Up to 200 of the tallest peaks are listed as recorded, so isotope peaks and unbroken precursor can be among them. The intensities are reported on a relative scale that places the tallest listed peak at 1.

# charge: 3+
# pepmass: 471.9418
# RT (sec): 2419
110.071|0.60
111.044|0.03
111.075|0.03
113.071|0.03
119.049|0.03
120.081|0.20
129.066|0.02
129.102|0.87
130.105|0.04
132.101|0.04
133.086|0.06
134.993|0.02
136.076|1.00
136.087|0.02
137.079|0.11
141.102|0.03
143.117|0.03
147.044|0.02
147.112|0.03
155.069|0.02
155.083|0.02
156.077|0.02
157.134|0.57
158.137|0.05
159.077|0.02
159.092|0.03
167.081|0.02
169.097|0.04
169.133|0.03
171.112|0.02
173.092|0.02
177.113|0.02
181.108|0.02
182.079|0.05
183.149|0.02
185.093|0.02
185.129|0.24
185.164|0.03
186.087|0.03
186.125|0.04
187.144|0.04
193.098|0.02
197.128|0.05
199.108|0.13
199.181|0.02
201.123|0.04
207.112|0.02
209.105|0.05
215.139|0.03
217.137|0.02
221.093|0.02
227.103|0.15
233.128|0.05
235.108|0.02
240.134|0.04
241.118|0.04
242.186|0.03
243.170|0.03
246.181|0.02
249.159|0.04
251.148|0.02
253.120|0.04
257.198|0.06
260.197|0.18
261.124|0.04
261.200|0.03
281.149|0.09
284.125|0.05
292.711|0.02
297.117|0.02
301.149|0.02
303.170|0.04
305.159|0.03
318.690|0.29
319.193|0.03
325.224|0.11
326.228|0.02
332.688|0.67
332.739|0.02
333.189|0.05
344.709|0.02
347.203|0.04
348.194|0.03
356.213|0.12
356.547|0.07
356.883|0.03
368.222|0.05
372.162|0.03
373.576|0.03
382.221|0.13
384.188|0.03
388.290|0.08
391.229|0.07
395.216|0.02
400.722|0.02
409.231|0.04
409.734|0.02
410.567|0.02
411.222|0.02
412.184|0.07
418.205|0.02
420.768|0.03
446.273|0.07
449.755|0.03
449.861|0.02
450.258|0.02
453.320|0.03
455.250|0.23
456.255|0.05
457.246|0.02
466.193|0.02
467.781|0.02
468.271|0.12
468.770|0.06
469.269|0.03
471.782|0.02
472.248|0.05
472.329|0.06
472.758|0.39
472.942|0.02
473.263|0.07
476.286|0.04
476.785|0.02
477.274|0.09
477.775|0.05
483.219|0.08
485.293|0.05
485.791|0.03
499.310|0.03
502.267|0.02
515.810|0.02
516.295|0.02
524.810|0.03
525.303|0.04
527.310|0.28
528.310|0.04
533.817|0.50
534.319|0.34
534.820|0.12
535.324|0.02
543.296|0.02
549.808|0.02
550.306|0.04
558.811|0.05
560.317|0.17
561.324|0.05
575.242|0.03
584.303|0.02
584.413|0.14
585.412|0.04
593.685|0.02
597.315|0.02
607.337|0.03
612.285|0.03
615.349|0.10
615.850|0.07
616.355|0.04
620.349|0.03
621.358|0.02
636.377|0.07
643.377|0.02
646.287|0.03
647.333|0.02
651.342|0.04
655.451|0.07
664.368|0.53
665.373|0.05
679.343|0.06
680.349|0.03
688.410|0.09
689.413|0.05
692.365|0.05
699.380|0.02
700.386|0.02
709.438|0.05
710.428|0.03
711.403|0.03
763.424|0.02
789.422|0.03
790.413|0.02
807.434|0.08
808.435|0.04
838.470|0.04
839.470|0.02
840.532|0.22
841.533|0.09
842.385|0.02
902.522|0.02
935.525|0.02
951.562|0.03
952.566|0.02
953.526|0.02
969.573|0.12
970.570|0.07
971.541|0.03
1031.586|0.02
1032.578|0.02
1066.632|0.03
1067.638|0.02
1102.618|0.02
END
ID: ALYPEGQAPVKKI (firm)
Modifications: none
Precursor error: +0.6 ppm
Intensity explained: 36%
Source protein: Transgelin-2 (TAGLN2, P37802)
Species: Homo sapiens
Order not shown by the fragments: A1-L2, G6-Q7, P9-V10
Fragment annotation: y1 132.101; imm Y 136.076; imm Y 13C 137.079; a2 157.134; a2 13C 158.137; b2 185.129; y2-H2O 242.186; y2-NH3 243.170; y2 260.197; y2 13C 261.200; PEG internal 284.125; y5^2+ 292.711; PVK internal 325.224; PVK internal 13C 326.228; b3 348.194; y10^3+ 356.213; y10^3+ 13C 356.547; y10^3+ 13C2 356.883; y3 388.290; y11^3+ 410.567; PEGQ internal 412.184; y8^2+ 420.768; PVKK internal 453.320; y9-H2O^2+ 476.286; y9-H2O^2+ 13C 476.785; PEGQA internal 483.219; y9^2+ 485.293; y9^2+ 13C 485.791; y10-H2O^2+ 524.810; y10-NH3^2+ 525.303; y10^2+ 533.817; y10^2+ 13C 534.319; y10^2+ 13C2 534.820; y10^2+ 13C3 535.324; y5 584.413; y5 13C 585.412; y11^2+ 615.349; y11^2+ 13C 615.850; y11^2+ 13C2 616.355; y6 655.451; y8 840.532; y8 13C 841.533; y9-H2O 951.562; y9-H2O 13C 952.566; y9 969.573; y9 13C 970.570; y10 1066.632; y10 13C 1067.638

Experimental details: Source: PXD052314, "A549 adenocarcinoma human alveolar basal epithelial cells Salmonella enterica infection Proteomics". Organisms in this study: Escherichia coli and Homo sapiens. Sample conditions: strain: A549; material: cells. No protease was used to prepare these peptides. The mass spectrometer used was Orbitrap Exploris 480, with HCD as the fragmentation method.